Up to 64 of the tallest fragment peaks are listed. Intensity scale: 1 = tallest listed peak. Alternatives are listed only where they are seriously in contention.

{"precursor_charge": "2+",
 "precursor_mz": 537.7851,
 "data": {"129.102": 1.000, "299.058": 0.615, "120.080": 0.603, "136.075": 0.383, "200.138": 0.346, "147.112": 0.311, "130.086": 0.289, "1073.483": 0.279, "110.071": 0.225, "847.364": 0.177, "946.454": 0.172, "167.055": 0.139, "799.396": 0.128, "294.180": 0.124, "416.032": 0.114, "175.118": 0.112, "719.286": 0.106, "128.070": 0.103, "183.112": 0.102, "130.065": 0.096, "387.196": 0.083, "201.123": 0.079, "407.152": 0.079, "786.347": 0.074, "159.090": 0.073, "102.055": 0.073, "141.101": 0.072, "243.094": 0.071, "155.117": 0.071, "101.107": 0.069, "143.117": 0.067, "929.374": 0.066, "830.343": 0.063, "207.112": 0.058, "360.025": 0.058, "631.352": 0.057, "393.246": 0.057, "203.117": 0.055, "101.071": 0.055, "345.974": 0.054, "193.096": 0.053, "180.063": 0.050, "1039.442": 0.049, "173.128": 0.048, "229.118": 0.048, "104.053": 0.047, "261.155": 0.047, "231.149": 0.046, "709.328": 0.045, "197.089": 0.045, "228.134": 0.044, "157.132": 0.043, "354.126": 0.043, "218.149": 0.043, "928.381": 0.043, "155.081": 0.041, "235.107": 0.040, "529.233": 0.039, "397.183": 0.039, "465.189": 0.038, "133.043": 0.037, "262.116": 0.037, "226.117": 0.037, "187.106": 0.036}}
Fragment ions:
y1 +K 147.112
y2 +F 294.180
y3 +V 393.246
y7 799.396
y8 +F 946.454
y1-H2O 129.102
y1-NH3 130.086
a1 101.107
int. FGG 262.116
int. GGYE 407.152
E immonium 102.055
F immonium 120.080
Y immonium 136.075
Suggested sequence: KFGGYEVFK (0.99)
PTMs: none | Molecular formula: C53H75N11O13 | Monoisotopic mass: 1073.5546 Da | Precursor error: +1.0 ppm | Share of listed intensity explained: 43% | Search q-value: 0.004 | Observed mass: 1073.556 Da | Residues whose order the peaks leave open: G3-E6

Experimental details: Taxonomy: Saccharomycopsis capsularis. The study asks whether the conserved tRNA-Leu(CAG) gene in Saccharomycopsis yeasts, which translate CUG as serine, contributes to leucine translation at CUG codons. This dataset covers proteomics of an S. capsularis strain with the single tRNA-Leu(CAG) gene deleted, grown vegetatively, to check the amino acid identity at CUG sites. Recorded for this sample: strain: NRRL Y-17639; genotype: tRNA-Leu(CAG) deletion; material: cells; medium: YPD agar; time: 3 days vegetative growth. Digested with trypsin. Spectra were acquired on Q Exactive. Note that fragments of known charge are reported as if singly charged.